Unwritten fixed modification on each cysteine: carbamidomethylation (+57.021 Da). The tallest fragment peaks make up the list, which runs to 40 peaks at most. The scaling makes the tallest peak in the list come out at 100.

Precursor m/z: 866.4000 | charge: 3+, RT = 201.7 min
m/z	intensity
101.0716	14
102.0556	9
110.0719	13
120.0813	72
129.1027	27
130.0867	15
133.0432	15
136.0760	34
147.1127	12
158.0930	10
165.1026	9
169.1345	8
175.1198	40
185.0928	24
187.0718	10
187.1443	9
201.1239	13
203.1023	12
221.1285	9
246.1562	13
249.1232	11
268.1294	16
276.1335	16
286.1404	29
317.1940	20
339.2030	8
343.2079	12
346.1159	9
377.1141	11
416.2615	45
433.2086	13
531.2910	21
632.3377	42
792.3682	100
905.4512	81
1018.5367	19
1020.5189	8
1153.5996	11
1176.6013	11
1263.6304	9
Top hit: TTTFFQFCNADSGTLLCTDVAAR with an M+1 precursor
Confidence: very likely
Competing matches: n/a
Modifications: only the fixed ones
Calculated mass: 2595.1734 Da
Intensity explained: 76%
From protein: ATP-dependent RNA helicase DDX18 (DDX18, Q9NVP1)
Location: 465-487
Taxon: Homo sapiens
Measured neutral mass: 2596.178 Da (M+1 peak)
Assignments: imm. Q = 101.0716 | imm. F = 120.0813 | imm. C(cam) = 133.0432 | y1-NH3 = 158.0930 | y1 = 175.1198 | b2-H2O = 185.0928 | internal AD = 187.0718 | b2 = 203.1023 | internal TF-CO = 221.1285 | y2 = 246.1562 | internal TF = 249.1232 | internal FQ = 276.1335 | b3-H2O = 286.1404 | y3 = 317.1940 | internal CNA = 346.1159 | internal CTD = 377.1141 | y4 = 416.2615 | b4-H2O = 433.2086 | y5 = 531.2910 | y6 = 632.3377 | y7 = 792.3682 | y8 = 905.4512 | y9 = 1018.5367 | y11 = 1176.6013 | y12 = 1263.6304

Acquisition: Sample from Homo sapiens. Experimental condition: strain: HUVEC (primary human umbilical vein endothelial cells); material: endothelial cells; treatment: interleukin 1-beta; extract: nuclear protein fraction; method: label-free DDA, Q Exactive. The protein sample was treated with trypsin for digestion. Ion dissociation was performed by HCD.